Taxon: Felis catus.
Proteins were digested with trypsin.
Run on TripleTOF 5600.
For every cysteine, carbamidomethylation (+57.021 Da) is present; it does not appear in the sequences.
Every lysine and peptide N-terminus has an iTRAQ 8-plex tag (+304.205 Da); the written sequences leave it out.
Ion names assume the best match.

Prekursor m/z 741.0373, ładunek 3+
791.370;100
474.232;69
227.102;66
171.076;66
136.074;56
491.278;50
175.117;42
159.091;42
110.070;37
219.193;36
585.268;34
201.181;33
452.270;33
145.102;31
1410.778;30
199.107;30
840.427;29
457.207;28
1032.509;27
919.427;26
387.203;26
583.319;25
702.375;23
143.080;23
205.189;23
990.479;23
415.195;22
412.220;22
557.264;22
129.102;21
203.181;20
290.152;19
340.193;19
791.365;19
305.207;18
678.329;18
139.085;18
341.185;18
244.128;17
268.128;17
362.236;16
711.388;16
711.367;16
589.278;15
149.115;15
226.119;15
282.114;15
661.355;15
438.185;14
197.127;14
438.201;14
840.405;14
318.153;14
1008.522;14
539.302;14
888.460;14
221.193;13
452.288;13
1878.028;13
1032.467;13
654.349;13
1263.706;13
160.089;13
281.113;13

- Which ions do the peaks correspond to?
  Imm-Y (136.074), y1 (175.117), Imm-W (159.091), Imm-H (110.070), b5 (840.427), y8 (1032.509), b2 (583.319), y5 (702.375), b4 (711.388), y9-H2O²⁺ (589.278), b7-H2O (1008.522), y4 (539.302), y6 (888.460), b1 (452.288), b3 (654.349)

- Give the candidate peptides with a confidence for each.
  1) FMAGEVSYGSWYQHVR (strong)

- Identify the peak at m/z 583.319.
  m/z 583.319 is labelled b2, which refers to the first 2 residues (FM), charge 1+.